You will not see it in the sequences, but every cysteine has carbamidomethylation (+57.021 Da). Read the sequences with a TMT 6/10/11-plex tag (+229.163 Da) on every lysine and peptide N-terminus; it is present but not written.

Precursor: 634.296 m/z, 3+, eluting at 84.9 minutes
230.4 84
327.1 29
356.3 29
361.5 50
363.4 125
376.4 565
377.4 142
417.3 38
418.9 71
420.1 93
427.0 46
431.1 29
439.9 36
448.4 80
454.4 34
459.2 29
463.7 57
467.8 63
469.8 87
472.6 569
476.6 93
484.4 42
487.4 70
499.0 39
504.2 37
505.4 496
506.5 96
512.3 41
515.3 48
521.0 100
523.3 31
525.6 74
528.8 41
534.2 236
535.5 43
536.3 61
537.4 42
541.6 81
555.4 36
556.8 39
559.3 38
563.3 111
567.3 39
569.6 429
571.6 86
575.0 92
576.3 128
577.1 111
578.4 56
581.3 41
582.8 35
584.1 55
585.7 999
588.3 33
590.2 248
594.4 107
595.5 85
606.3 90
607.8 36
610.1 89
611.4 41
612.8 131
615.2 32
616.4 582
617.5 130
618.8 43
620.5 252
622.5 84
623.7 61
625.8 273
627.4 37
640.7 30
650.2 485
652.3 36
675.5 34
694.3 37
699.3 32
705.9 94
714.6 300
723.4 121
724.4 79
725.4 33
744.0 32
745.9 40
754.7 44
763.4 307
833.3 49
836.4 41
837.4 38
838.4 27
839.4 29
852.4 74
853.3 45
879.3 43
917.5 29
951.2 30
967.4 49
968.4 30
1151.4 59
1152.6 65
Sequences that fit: {"FAFQEDDS[+79.9663]FEK": 0.99}
Mods: phosphorylation on S8
Monoisotopic mass: 1899.8698 Da
Backbone bonds with an ion: 5 of 10
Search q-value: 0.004
From protein: Mitochondrial fission regulator 2 (MTFR2, Q6P444)
Species: Homo sapiens
Measured neutral mass: 1899.866 Da
Annotation: y1 = 376.4, y2 = 505.4, y5^2+ = 467.8, y7^2+ = 590.2, b2 = 448.4, b4 = 723.4, b6 = 967.4, y2-H2O = 487.4, b8-H3PO4^2+ = 576.3, b8-H2O^2+ = 616.4, b9-H3PO4^2+ = 650.2, b10-H3PO4^2+ = 714.6, y2 isotope = 506.5, b6 isotope = 968.4

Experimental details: Source species: Homo sapiens. Enzyme used for proteolysis: trypsin. Recorded with CID fragmentation (instrument: Orbitrap Fusion Lumos). Fragments were measured at unit resolution, so match them within 0.5 m/z.